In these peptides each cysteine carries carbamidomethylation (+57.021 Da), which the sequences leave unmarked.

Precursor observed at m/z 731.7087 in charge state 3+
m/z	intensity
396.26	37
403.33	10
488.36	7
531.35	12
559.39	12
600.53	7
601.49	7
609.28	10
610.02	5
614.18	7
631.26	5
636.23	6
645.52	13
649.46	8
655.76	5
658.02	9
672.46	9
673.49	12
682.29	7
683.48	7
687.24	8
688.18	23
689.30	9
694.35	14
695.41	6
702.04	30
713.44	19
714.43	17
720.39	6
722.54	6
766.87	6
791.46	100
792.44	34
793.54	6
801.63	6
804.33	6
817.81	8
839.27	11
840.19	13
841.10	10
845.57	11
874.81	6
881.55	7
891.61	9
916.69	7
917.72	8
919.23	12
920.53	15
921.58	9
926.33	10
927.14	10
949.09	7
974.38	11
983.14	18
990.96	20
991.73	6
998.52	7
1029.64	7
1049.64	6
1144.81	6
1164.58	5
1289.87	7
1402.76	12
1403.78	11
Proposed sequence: GKLLFIEDIDEEPYQIDR
Est. probability: 99%
Chemical formula: C99H153N23O33
Monoisotopic mass: 2192.1001 Da
Precursor mass error: +1.9 ppm
Share of listed intensity explained: 47%
Cleavages seen: 12 of 17
Protein: Probable murein peptide carboxypeptidase (ykfA, O34851)
Taxon: Bacillus subtilis
Order not fixed by the main ion series: G1-L4, I16-R18
Ions assigned:
403.33	y3
531.35	y4
694.35	y5
791.46	y6
396.26	y6(2+)
920.53	y7
1049.64	y8
1164.58	y9
891.61	y14(2+)
559.39	b5
672.46	b6
801.63	b7
916.69	b8
1029.64	b9
1144.81	b10
1402.76	b12
702.04	b12(2+)
695.41	y5 iso1
792.44	y6 iso1
921.58	y7 iso1
1403.78	b12 iso1

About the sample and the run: The sample comes from Bacillus subtilis subsp. subtilis str. 168. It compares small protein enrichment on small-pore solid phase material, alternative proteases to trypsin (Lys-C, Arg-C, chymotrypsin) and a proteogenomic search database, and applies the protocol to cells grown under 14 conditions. Digestion was done with trypsin. The peptide ions were fragmented by CID. Fragment masses are of low resolution, good to about 0.5 m/z.